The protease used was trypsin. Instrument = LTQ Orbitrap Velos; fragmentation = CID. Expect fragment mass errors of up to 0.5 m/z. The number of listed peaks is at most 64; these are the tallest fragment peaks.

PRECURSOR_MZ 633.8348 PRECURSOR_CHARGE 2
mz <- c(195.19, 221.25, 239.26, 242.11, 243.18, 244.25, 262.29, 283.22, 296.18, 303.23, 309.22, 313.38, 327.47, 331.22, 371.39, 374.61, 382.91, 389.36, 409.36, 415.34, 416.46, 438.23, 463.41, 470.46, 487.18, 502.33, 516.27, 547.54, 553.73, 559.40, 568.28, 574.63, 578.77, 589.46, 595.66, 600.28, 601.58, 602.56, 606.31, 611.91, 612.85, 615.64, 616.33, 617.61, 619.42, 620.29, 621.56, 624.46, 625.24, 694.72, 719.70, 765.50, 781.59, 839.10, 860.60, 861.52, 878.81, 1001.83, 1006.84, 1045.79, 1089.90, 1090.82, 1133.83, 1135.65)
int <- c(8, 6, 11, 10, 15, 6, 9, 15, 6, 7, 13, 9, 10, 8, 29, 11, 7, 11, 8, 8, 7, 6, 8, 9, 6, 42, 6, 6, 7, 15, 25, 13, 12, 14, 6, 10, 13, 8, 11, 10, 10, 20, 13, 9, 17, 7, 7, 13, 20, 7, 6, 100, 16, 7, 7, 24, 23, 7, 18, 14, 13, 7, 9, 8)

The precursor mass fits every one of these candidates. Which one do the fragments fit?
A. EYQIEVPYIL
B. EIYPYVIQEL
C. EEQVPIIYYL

Option: B; peptide: EIYPYVIQEL.

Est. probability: 99%
Fragment ions:
243.18,b2
371.39,y3-18
389.36,y3
502.33,y4
601.58,y5
625.24,prec-18^2
765.50,b6
860.60,b7-18
861.52,y7
1135.65,b9